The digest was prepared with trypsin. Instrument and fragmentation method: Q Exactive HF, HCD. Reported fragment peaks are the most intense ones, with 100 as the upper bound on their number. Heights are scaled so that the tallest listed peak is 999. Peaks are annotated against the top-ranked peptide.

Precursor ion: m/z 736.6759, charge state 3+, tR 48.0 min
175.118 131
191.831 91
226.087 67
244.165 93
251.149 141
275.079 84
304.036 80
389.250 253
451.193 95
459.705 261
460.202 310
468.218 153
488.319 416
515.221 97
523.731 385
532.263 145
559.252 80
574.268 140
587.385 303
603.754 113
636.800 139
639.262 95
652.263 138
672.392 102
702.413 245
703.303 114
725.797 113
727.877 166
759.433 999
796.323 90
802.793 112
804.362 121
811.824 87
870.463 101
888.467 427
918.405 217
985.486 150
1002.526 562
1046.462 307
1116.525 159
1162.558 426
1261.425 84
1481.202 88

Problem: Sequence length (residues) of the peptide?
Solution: 19 residues.

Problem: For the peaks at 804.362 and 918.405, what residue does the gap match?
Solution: With a residue mass of 114.043, asparagine (N) matches the gap of 114.043.

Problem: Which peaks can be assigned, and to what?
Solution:
- 175.12: y1
- 389.25: y3
- 488.32: y4
- 587.39: y5
- 702.41: y6
- 759.43: y7
- 888.47: y8
- 1002.53: y9
- 1162.56: y10
- 251.15: b2
- 574.27: b5
- 804.36: b7
- 918.41: b8
- 459.71: b8²⁺
- 1046.46: b9
- 523.73: b9²⁺
- 603.75: b10²⁺
- 870.46: y8-H2O
- 985.49: y9-NH3
- 636.80: y11-H2O²⁺
- 451.19: b8-NH3²⁺
- 515.22: b9-NH3²⁺
- 652.26: b11-NH3²⁺
- 275.08: internal C[+57.0215]N

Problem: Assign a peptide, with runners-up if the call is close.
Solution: IHAHDETNQC[+57.0215]NEGDVVTIR 99%

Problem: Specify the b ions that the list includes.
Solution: b2, b5, b7, b8, b9 and b10.

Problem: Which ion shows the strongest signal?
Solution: The signal at m/z 759.433 corresponds to y7, namely the last 7 residues (GDVVTIR), charge 1+.